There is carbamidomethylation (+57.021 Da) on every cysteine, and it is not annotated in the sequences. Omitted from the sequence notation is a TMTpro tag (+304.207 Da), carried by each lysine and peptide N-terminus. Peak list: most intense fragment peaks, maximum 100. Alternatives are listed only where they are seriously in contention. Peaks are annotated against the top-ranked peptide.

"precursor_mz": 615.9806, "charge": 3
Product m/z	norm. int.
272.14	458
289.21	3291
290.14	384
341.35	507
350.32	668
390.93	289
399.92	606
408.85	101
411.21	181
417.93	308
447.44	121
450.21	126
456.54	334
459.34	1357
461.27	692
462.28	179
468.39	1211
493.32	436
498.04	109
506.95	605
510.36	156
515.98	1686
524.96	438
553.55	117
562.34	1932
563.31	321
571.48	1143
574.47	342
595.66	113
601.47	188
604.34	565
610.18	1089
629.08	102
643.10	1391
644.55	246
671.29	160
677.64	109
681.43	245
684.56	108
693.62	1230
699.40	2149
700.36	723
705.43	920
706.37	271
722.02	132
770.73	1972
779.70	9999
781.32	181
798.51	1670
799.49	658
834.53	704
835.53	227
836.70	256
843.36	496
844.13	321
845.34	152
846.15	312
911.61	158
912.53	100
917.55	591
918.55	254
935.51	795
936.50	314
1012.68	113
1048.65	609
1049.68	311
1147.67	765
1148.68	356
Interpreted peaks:
289.21  y2
461.27  y4
562.34  y5
699.40  y6
350.32  y6 2+
798.51  y7
399.92  y7 2+
456.54  y8 2+
506.95  y9 2+
571.48  y10 2+
493.32  b2
705.43  b4
834.53  b5
935.51  b6
468.39  b6 2+
1048.65  b7
524.96  b7 2+
1147.67  b8
574.47  b8 2+
643.10  b9 2+
693.62  b10 2+
779.70  b12 2+
836.70  b13 2+
681.43  y6-H2O
917.55  b6-H2O
515.98  b7-H2O 2+
770.73  b12-H2O 2+
610.18  precursor-H2O 3+
462.28  y4 isotope
563.31  y5 isotope
700.36  y6 isotope
706.37  b4 isotope
799.49  y7 isotope
835.53  b5 isotope
936.50  b6 isotope
1049.68  b7 isotope
1148.68  b8 isotope
What it could be:
1. STPDQ[Deamidated]TIVHTGDNR [99%]
Chemical formula: C70[13C]7H125N21[15N]2O29
Theoretical neutral mass: 1844.9189 Da
Mass error: +0.6 ppm
Explained intensity: 84%
Bonds covered: 10 of 13
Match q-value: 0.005
Residues the ladder does not order: S1-T2, P3-D4, G11-D12

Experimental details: The specimen is from Streptomyces venezuelae. Proteolytic enzyme: trypsin. Recorded with CID fragmentation (instrument: Orbitrap Eclipse). MS2 resolution: low (0.5 m/z tolerance).